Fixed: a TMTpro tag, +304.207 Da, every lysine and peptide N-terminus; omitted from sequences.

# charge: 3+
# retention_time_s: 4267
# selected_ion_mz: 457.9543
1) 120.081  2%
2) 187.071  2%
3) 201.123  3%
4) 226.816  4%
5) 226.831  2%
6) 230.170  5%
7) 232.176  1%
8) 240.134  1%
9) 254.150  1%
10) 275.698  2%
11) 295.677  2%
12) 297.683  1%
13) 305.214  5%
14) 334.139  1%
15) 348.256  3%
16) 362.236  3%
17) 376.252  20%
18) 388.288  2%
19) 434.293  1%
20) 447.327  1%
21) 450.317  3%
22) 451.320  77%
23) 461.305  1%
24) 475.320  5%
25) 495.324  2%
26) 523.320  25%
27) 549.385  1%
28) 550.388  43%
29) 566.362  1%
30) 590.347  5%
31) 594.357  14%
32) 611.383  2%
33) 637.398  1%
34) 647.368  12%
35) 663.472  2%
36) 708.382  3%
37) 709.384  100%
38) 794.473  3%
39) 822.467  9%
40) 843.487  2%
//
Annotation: y1 (451.320) | y2 (550.388) | y2^2 (275.698) | y3 (663.472) | b1 (376.252) | b2 (523.320) | b3 (594.357) | b4 (709.384) | b5 (822.467) | y1-NH3 (434.293) | a1 (348.256) | a2 (495.324) | a3 (566.362) | a5 (794.473) | AD internal (187.071) | FAD internal (334.139) | F immonium (120.081) | tag ion (305.214)
Best candidate: AFADIVK [99%]
Calculated mass: 1370.8419 Da; Matched intensity: 84%; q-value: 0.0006; Stretches of unproven order: none

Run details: The protease here was trypsin. Instrument = Orbitrap Fusion Lumos.